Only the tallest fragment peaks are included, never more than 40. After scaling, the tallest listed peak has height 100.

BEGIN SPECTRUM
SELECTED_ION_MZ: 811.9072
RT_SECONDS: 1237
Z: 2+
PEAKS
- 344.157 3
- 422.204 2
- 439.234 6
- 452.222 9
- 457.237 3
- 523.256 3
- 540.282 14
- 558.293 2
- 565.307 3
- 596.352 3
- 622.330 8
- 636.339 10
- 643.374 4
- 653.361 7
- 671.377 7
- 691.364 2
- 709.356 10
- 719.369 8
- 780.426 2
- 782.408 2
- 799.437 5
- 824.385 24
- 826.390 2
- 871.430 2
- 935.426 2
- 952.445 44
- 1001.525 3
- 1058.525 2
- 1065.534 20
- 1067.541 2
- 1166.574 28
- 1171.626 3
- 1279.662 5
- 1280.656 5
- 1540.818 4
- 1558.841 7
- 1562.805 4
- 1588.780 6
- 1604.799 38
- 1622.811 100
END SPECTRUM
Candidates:
1) ANGTLTIQDSGIGM[Oxidation]TK, probability 99%
PTMs: oxidation on M14
Backbone bonds with an ion: 10 of 15
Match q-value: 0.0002
Order taken from the database: A1-N2, G3-T4, G13-K16
Ion assignments: b4 = 344.157; b5-18 = 439.234; y4 = 452.222; b5 = 457.237; b6-18 = 540.282; b6 = 558.293; y5 = 565.307; y6 = 622.330; b7-18 = 653.361; b7 = 671.377; y7 = 709.356; y14^2+ = 719.369; b8-17 = 782.408; b8 = 799.437; y8 = 824.385; y9-17 = 935.426; y9 = 952.445; b11 = 1058.525; y10 = 1065.534; y11 = 1166.574; y12 = 1279.662; y12 isotope = 1280.656; parent = 1622.811

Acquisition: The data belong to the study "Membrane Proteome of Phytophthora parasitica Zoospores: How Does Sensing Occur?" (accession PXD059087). Sample species: Phytophthora nicotianae. Experimental condition: material: zoospore flagella membrane fraction; time: zoospore stage; medium: V8 liquid medium, then 2% water agar for 7 days, zoospores released in water; extract: membrane-enriched (Mem-PER), SDS-PAGE gel band in-gel tryptic digest. The digestion used trypsin. Instrument used: timsTOF Pro.